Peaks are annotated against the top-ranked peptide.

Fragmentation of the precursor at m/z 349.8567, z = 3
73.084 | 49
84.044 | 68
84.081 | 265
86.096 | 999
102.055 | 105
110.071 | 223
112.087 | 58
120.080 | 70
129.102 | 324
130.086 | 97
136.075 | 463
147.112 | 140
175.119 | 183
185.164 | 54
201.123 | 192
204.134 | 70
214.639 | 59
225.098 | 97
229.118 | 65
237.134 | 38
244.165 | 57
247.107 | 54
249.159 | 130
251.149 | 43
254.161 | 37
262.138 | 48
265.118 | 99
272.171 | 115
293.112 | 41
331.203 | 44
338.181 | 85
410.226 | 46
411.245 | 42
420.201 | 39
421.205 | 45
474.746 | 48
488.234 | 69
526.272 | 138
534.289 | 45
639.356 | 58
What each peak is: y1 = 175.12, y2 = 272.17, y3++ = 214.64, y6++ = 410.23, y7++ = 474.75, b2 = 229.12, y2-H2O = 254.16, y3-NH3 = 411.25, y4-NH3 = 526.27, y5-NH3 = 639.36, a2 = 201.12, internal EY-CO = 265.12, internal EY = 293.11, immonium E-H2O = 84.04, immonium L/I = 86.10, immonium E = 102.06, immonium R-NH3 = 112.09, immonium Y = 136.08
Possible peptides:
1. VEYIDRPR (prob. 0.99)
PTMs: none
Chemical formula: C46H74N14O14
Calculated monoisotopic mass: 1046.5509 Da
Precursor error: -2.5 ppm
Matched intensity: 57%
Bonds covered: 5 of 7
Taxon: Homo sapiens
Observed mass: 1046.548 Da

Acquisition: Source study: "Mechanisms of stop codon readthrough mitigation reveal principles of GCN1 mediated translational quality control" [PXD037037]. Species listed for the study: Caenorhabditis elegans and Homo sapiens. Digest: trypsin. Acquired on Q Exactive HF with HCD.